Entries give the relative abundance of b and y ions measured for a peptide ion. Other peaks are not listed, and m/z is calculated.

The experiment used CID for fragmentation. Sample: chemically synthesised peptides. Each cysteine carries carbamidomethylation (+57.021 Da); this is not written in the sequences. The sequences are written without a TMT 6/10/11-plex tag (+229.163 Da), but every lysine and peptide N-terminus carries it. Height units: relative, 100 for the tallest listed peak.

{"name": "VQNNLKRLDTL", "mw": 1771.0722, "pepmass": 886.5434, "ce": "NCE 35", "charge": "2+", "mz": [329.24,457.30,571.34,617.36,656.42,658.40,685.38,712.96,722.43,770.47,798.47,821.00,974.62,1155.72,1443.85], "y": [2,1,1,1,7,1,2,9,2,100,3,8,1,1,2], "assignment": ["b1+","b2+","b3+","y5+","b7++","y9++","b4+","b8++","y10++","b9++","b5+","b10++","y6+","b6+","y10+"]}

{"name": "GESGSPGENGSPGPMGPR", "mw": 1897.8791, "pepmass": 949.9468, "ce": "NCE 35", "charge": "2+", "mz": [287.19,329.19,416.23,485.23,503.27,557.29,560.29,578.26,614.31,626.79,647.32,711.36,744.37,798.39,801.39,855.41,930.44,969.46,1044.48,1098.50,1101.50,1155.52,1188.53,1252.57,1339.61,1342.61,1396.63,1483.66,1570.70,1612.70,1627.72,1724.77], "y": [3,4,22,2,14,8,22,4,4,2,62,57,3,9,10,23,38,41,16,5,11,11,47,100,11,8,16,26,5,4,4,7], "assignment": ["b1+","y3+","b2+","y10++","b3+","y5+","b4+","y12++","y6+","y13++","b5+","y7+","b6+","y8+","b7+","y9+","b8+","y10+","b9+","y11+","b10+","y12+","b11+","y13+","y14+","b13+","y15+","y16+","b15+","y17+","b16+","b17+"]}

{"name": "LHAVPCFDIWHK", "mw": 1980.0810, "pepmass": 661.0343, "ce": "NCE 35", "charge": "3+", "mz": [257.17,276.18,325.71,343.25,350.21,374.24,376.28,406.75,454.25,464.27,480.31,513.33,527.79,537.80,551.35,585.30,617.82,641.84,650.42,666.34,699.41,715.88,734.88,747.47,751.39,803.41,812.50,819.92,907.50,927.52,1054.57,1074.59,1169.60,1282.68,1331.68,1468.76], "y": [16,2,3,12,16,2,64,15,7,4,10,93,9,6,28,100,10,50,93,10,59,5,17,2,5,22,16,20,3,8,3,6,12,12,7,7], "assignment": ["y2++","b3++","b4++","b1+","y3++","b5++","y1+","y4++","b6++","y5++","b2+","y2+","b7++","y6++","b3+","b8++","y7++","b9++","b4+","y8++","y3+","y9++","b10++","b5+","y10++","b11++","y4+","y11++","b6+","y5+","b7+","y6+","b8+","b9+","y8+","b10+"]}

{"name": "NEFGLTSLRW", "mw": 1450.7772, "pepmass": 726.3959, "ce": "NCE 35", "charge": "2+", "mz": [344.21,361.20,473.26,474.28,561.31,620.32,624.35,662.36,677.35,775.45,790.43,832.47,891.48,978.51,979.54,1091.59,1108.58], "y": [48,4,58,13,9,26,100,15,38,11,44,33,35,27,82,19,37], "assignment": ["b1+","y2+","b2+","y3+","y4+","b3+","b9++","y5+","b4+","y6+","b5+","y7+","b6+","b7+","y8+","b8+","y9+"]}

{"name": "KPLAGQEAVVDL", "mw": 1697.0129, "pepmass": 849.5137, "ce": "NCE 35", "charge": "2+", "mz": [527.34,587.43,591.87,627.38,676.92,726.45,783.97,797.56,868.60,1053.68,1111.60,1182.72,1253.76,1352.83], "y": [5,12,12,69,100,56,83,2,2,2,4,2,2,2], "assignment": ["b6++","b1+","b7++","b8++","b9++","b10++","b11++","b3+","b4+","b6+","y11+","b7+","b8+","b9+"]}

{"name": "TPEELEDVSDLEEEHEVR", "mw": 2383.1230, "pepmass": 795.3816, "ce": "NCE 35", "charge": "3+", "mz": [274.19,331.22,335.17,399.69,403.23,428.27,464.21,540.29,557.31,578.27,669.33,686.36,798.37,799.44,849.89,914.42,927.42,928.48,978.94,991.46,1027.46,1040.50,1043.51,1055.98,1105.51,1142.58,1155.53,1229.61,1242.56,1341.63,1344.64,1456.66,1457.72,1585.70,1586.76,1715.81,1844.85], "y": [21,14,1,4,17,2,3,48,23,12,39,84,25,51,10,6,76,65,7,14,29,30,100,83,31,34,34,11,66,7,33,8,12,2,6,3,6], "assignment": ["y2+","b1+","y5++","y6++","y3+","b2+","y7++","y4+","b3+","y9++","y5+","b4+","y6+","b5+","y14++","y15++","y7+","b6+","y16++","b15++","y17++","y8+","b7+","b16++","b17++","b8+","y9+","b9+","y10+","y11+","b10+","y12+","b11+","y13+","b12+","b13+","b14+"]}

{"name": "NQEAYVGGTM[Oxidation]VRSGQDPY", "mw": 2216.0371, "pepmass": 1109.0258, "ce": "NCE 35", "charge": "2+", "mz": [601.31,672.35,835.41,912.45,934.48,969.96,991.50,1068.48,1283.57,1382.64], "y": [3,3,4,2,6,100,1,5,3,1], "assignment": ["b3+","b4+","b5+","b15++","b6+","b16++","b7+","y9+","y12+","y13+"]}

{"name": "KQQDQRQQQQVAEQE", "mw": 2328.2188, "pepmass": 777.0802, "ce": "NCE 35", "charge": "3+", "mz": [276.12,422.28,476.20,479.79,543.82,575.27,587.43,621.87,622.30,685.90,686.33,703.33,749.93,813.96,877.99,927.52,958.57,959.44,963.04,1027.56,1087.50,1243.60,1371.66], "y": [10,3,5,100,10,2,17,12,3,83,7,7,31,22,41,69,14,5,29,32,5,3,14], "assignment": ["y2+","b3++","y4+","b4++","b5++","y5+","b1+","b6++","y10++","b7++","y11++","y6+","b8++","b9++","b10++","b11++","b4+","y8+","b12++","b13++","y9+","y10+","y11+"]}

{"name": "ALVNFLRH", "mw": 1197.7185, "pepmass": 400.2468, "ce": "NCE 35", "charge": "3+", "mz": [156.08,213.13,286.67,301.21,312.18,343.69,414.29,425.26,513.36,522.33,572.33,627.40,686.37,774.47,887.56], "y": [25,4,25,7,35,45,75,65,100,77,43,49,20,7,1], "assignment": ["y1+","y3++","y4++","b1+","y2+","y5++","b2+","y3+","b3+","b7++","y4+","b4+","y5+","b5+","b6+"]}

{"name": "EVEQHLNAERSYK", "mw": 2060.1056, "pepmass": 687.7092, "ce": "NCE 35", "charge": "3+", "mz": [359.21,376.28,391.74,426.72,456.26,458.28,483.27,491.78,539.34,540.29,548.80,575.81,587.32,605.34,626.37,640.33,673.87,715.38,718.38,737.90,761.89,782.47,802.42,843.43,852.44,965.53,982.55,1079.57,1096.59,1209.68,1279.65], "y": [38,19,41,44,6,19,19,12,19,56,12,16,62,34,41,12,62,50,16,72,9,3,41,97,100,28,3,19,6,3,22], "assignment": ["b1+","y1+","y4++","b5++","y5++","b2+","b6++","y6++","y2+","b7++","y7++","b8++","b3+","y8++","y3+","b9++","y9++","b4+","b10++","y10++","b11++","y4+","y11++","b12++","b5+","b6+","y6+","b7+","y7+","y8+","b9+"]}